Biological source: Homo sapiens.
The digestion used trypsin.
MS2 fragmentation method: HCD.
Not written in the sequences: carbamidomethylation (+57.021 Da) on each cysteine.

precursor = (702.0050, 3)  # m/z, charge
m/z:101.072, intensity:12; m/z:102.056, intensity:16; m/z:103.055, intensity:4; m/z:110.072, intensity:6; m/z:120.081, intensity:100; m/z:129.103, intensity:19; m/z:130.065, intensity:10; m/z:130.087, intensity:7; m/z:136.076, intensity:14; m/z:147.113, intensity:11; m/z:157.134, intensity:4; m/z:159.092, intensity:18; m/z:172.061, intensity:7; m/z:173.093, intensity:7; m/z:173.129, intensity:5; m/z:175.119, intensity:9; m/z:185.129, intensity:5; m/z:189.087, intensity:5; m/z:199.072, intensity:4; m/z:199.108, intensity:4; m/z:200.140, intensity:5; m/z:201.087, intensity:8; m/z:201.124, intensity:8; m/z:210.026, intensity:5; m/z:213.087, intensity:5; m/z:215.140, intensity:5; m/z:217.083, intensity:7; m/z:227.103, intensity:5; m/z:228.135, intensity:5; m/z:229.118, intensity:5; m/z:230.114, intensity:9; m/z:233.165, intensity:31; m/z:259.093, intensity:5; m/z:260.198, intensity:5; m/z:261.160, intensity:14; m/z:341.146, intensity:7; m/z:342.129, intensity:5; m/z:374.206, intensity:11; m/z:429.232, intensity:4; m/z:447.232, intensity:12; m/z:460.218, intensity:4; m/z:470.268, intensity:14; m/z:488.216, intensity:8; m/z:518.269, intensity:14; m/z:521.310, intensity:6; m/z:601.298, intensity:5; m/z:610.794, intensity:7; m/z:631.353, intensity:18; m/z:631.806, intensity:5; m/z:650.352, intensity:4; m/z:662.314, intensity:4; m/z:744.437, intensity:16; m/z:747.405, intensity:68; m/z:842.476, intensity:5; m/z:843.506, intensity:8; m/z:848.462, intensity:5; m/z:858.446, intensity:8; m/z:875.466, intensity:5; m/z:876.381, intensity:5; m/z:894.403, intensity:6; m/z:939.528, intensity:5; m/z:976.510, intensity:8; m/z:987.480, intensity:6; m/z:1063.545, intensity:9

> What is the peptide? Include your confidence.
FLSGSWSEFSTQPENFLK
P(correct): 0.99
Alternatives: n/a

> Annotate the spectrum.
immonium Q 101.072
immonium E 102.056
immonium F 120.081
y1-H2O 129.103
y1-NH3 130.087
y1 147.113
immonium W 159.092
int LS-CO 173.129
int ST 189.087
int SE-H2O 199.072
int PE-CO 199.108
int LS 201.124
int SE 217.083
int PE 227.103
int TQ 230.114
a2 233.165
y2 260.198
b2 261.160
int PEN 341.146
y6^2 374.206
y7-H2O^2 429.232
int PENF 488.216
y4 521.310
int PENFL 601.298
y5 650.352
y6 747.405
y7-NH3 858.446
y7 875.466
b8 894.403
y8 976.510
y9 1063.545

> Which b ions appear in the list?
b2 and b8.

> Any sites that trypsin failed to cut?
No.

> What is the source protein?
Telomerase Cajal body protein 1 (WRAP53, Q9BUR4), residues 156 to 173.

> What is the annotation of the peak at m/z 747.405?
mz=747.405; ion=y6; description=the last 6 residues (PENFLK), charge 1+